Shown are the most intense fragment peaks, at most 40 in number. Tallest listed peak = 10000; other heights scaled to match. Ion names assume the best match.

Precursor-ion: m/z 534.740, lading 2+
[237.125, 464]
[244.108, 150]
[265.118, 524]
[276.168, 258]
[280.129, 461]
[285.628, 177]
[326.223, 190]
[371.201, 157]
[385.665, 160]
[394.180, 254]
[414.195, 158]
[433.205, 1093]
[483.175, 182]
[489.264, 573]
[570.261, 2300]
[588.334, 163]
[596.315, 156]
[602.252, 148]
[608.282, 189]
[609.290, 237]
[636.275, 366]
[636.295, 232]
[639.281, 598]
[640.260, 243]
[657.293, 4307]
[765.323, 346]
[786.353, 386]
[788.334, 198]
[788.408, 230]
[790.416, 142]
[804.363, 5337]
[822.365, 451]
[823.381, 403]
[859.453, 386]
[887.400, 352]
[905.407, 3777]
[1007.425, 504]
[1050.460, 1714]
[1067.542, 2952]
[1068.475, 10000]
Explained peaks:
y3 +EER 433.205
y4 +H 570.261
y5 +S 657.293
y6 +F 804.363
y7 +T 905.407
b2 +YT 265.118
b5 +FSH 636.275
b6 +E 765.323
y5-H2O 639.281
y5-NH3 640.260
y6-H2O 786.353
y7-H2O 887.400
b3-H2O 394.180
a2 237.125
a5 608.282
precursor 1068.475
Best candidate: YTFSHEER - 99%
Modified residues: none; Intensity explained: 75%; Cleavages seen: 6 of 7; Taxon: Akkermansia muciniphila; Order not shown by the fragments: E7-R8

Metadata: The sample material stems from Akkermansia muciniphila ATCC BAA-835. Protease used: trypsin. Source instrument: timsTOF Pro.